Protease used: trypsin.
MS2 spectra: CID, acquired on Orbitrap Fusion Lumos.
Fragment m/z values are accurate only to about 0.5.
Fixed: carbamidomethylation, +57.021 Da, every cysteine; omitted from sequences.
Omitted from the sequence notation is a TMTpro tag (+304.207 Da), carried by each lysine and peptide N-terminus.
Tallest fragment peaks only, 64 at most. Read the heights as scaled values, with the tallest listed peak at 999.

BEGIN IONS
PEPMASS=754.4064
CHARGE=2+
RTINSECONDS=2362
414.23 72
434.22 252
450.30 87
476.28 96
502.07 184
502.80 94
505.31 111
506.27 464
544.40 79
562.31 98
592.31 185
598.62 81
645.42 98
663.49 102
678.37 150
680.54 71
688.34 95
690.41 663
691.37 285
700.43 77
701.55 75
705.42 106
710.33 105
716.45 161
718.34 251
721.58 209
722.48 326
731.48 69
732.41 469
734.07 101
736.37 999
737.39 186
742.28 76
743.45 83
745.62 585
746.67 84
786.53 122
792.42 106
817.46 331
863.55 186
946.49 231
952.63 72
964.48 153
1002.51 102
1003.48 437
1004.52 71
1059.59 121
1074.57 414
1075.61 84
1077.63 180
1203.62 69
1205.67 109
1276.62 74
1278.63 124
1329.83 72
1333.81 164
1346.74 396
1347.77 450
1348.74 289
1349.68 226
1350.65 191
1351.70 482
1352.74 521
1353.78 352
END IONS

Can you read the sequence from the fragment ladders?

For the precursor at m/z 754.4064 in charge state 2+, the neutral mass is 1506.798 Da.

We read the y series from the C-terminus, starting from water plus a proton (19.018):
y 645.42: +626.40 = an unassigned stretch
y 716.45: +71.03 = A
y 817.46: +101.01 = T
y 1074.57: +257.11 = a gap (could be A + W, or C(+57.02) + P, or E + Q, or R + T, in either order)
Delta (MH+ - last y): 433.24 = E with the terminal +304.21

b ladder (N-terminus first), start = proton (1.007):
b1 434.22: +433.21 = E with the terminal +304.21
b2 562.31: +128.09 = Q
b3 691.37: +129.06 = E
b4 792.42: +101.05 = T
b5 863.55: +71.13 = A
b6 964.48: +100.93 = T
b7 1077.63: +113.15 = L/I
b8 1205.67: +128.04 = Q
b9 1333.81: +128.14 = Q
Delta mass, final b ion to full peptide (MH+ minus water): 155.98 = R

Peptide match EQETATLQQR; calc. mass 1506.796 Da. The masses do not tell L from I, so that choice is not read from the ladders.

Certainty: 99%
Matched peaks:
414.23 y3-NH3
434.22 b1
562.31 b2
645.42 y5
663.49 a3
691.37 b3
716.45 y6
745.62 p-H2O^2
792.42 b4
817.46 y7
863.55 b5
946.49 y8 or b6-H2O
964.48 b6
1059.59 b7-H2O
1074.57 y9
1075.61 y9 isotope
1077.63 b7
1205.67 b8
1333.81 b9